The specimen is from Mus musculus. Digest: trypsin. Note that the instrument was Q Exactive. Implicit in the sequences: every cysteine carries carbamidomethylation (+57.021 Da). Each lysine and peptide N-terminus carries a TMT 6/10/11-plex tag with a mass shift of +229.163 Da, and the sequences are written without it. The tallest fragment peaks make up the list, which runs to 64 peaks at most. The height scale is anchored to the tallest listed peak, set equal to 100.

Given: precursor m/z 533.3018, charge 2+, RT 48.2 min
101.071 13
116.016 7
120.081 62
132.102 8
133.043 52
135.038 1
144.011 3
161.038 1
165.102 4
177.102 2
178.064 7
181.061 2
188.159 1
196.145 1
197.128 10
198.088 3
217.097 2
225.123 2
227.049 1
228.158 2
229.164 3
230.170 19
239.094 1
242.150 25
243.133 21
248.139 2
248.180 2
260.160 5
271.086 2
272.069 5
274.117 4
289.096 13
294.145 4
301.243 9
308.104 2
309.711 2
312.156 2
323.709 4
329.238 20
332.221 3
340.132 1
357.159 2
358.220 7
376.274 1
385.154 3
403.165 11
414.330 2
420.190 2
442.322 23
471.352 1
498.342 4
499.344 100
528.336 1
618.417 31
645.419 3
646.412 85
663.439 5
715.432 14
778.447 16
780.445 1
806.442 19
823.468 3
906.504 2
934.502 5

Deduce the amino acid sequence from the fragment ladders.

Given a precursor m/z of 533.3018 and a charge of 2+, the neutral mass equals 1064.589 Da.

y fragments, read from the C-terminus, starting with one water and one proton (19.018):
y1 132.102: +113.084 = L/I
y2 260.160: +128.058 = Q
y3 420.190: +160.030 = C(+57.02)
End of the y ladder to MH+: 645.41 = a gap that this step does not resolve

b series, read from the N-terminus, starting from a proton (1.007):
b1 329.238: +328.231 = V with the terminal +229.16
b2 442.322: +113.084 = L/I
b3 499.344: +57.022 = G
b4 646.412: +147.068 = F
b5 806.442: +160.030 = C(+57.02)
b6 934.502: +128.060 = Q
The gap from the last b ion to the whole peptide (MH+, less water) is 113.08, which corresponds to L/I

With a calculated mass of 1064.589 Da, VLGFCQL is the matched peptide. The masses do not tell L from I, so that choice is not read from the ladders.

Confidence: very high, 99%
Interpreted peaks:
imm(Q) 101.071
imm(F) 120.081
y_1 132.102
imm(C(cam)) 133.043
cleaved tag 230.170
y_2-H2O 242.150
y_2-NH3 243.133
y_2 260.160
int. CQ 289.096
a_1 301.243
int. FC 308.104
b_1 329.238
y_3-NH3 403.165
a_2 414.330
y_3 420.190
b_2 442.322
a_3 471.352
b_3 499.344
a_4 618.417
b_4 646.412
a_5 778.447
b_5 806.442
a_6 906.504
b_6 934.502